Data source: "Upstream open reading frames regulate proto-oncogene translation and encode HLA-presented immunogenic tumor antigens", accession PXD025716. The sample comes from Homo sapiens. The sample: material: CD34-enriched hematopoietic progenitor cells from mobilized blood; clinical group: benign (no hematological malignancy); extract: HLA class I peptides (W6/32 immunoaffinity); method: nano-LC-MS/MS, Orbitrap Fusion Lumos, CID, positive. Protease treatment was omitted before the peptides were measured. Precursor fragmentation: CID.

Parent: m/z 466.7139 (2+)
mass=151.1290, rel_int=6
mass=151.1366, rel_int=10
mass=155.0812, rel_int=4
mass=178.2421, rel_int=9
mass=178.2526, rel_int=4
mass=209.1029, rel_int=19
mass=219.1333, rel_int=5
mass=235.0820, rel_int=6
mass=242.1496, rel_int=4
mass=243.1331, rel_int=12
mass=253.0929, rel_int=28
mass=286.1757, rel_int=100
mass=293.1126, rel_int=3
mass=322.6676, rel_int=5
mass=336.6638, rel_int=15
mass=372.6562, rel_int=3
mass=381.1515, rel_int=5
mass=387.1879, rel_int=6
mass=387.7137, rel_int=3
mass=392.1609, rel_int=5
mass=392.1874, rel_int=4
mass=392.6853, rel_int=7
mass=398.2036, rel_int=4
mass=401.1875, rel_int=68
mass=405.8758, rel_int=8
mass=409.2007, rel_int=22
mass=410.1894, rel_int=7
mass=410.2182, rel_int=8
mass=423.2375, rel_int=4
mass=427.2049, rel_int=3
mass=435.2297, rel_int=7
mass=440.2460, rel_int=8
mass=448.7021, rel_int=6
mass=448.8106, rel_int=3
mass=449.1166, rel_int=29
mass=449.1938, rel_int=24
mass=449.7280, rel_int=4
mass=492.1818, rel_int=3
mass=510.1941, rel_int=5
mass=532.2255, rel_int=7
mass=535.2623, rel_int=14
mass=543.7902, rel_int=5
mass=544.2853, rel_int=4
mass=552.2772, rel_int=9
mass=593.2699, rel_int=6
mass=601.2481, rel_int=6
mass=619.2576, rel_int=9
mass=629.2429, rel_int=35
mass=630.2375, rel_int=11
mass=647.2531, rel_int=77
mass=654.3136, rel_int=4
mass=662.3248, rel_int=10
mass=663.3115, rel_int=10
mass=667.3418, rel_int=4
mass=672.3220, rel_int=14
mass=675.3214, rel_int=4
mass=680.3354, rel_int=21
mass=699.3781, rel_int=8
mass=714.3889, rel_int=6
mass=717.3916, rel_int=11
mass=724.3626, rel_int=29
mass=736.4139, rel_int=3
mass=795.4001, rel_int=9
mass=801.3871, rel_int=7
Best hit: DHQEHPGL
Confidence: almost certain, 99%
Modifications: none
Theoretical neutral mass: 931.4148 Da
Precursor mass error: -1.7 ppm
Explained intensity: 46%
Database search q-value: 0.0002
Order not shown by the fragments: G7-L8
Fragment annotation: 155.0812 -> PG internal; 235.0820 -> b_2-H2O; 253.0929 -> b_2; 286.1757 -> y_3; 372.6562 -> b_6 2+; 381.1515 -> b_3; 392.1609 -> b_7-H2O 2+; 409.2007 -> y_7 2+; 423.2375 -> y_4; 492.1818 -> b_4-H2O; 510.1941 -> b_4; 532.2255 -> HQEH internal; 552.2772 -> y_5; 619.2576 -> a_5; 629.2429 -> b_5-H2O; 647.2531 -> b_5; 662.3248 -> y_6-H2O; 663.3115 -> y_6-NH3; 680.3354 -> y_6